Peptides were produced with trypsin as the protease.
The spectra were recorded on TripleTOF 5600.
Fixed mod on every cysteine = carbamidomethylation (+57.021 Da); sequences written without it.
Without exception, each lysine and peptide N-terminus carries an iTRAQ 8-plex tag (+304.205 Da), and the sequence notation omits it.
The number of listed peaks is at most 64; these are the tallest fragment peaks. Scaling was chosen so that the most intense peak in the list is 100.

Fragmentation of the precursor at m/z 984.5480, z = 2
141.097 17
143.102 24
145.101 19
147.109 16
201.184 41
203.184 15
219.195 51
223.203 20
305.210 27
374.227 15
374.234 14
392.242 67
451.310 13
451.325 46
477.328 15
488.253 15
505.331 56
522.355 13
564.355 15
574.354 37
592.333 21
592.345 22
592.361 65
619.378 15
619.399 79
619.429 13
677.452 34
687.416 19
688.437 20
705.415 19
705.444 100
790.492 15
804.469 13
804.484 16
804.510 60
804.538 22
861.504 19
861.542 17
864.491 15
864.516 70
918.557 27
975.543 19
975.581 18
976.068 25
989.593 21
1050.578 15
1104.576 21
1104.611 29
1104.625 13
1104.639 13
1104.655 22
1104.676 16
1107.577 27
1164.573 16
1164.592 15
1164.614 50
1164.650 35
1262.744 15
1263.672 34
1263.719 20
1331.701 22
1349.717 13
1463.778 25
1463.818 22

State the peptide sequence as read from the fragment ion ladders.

In neutral form, the 2+ precursor at m/z 984.5480 has a mass of 1967.081 Da.

From the C-terminus, the y series, with water plus one proton (19.018) as its origin:
y1 451.325: +432.307 = K(+304.21)
y2 522.355: +71.030 = A
y3 619.399: +97.044 = P
y 864.516: +245.117 = a gap, not read here
y 1050.578: +186.062 = a gap, perhaps W, or A + D, or E + G
y 1164.614: +114.036 = tentatively N, or G + G
y 1263.672: +99.058 = V
Last y -> MH+ (whole peptide): 704.42 = a gap, not read here

b ions in order from the N-terminus, measured from a proton (1.007):
b1 392.242: +391.235 = S with the terminal +304.21
b2 505.331: +113.089 = L/I
b3 592.361: +87.030 = S
b4 705.444: +113.083 = L/I
b5 804.510: +99.066 = V
b6 861.542: +57.032 = G
b7 918.557: +57.015 = G
b8 989.593: +71.036 = A
b9 1104.625: +115.032 = D
b 1349.717: +245.092 = a gap, perhaps M + N
Difference between MH+ less water and the last b ion: 600.36 = a gap, not read here

Partial sequence: SLSLVGGAD[gap 245.092]PAK. Any L could be I.

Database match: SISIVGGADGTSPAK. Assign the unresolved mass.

245.092 Da is GTS, whose residues add up to 245.101.
Its calculated mass is 1967.115 Da, and the precursor gives 1967.081.

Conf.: secure, 99%
Ion assignments:
mz,ion
451.325,y(1)
522.355,y(2)
619.399,y(3)
864.516,y(6)
1050.578,y(8)
1107.577,y(9)
1164.614,y(10)
1263.672,y(11)
1463.818,y(13)
392.242,b(1)
505.331,b(2)
592.361,b(3)
705.444,b(4)
804.510,b(5)
861.542,b(6)
918.557,b(7)
989.593,b(8)
1104.625,b(9)
1349.717,b(12)
688.437,y(4)-H2O
574.354,b(3)-H2O
687.416,b(4)-H2O
1331.701,b(12)-H2O
477.328,a(2)
564.355,a(3)
677.452,a(4)
975.543,prec-H2O++
976.068,prec-NH3++
305.210,intact tag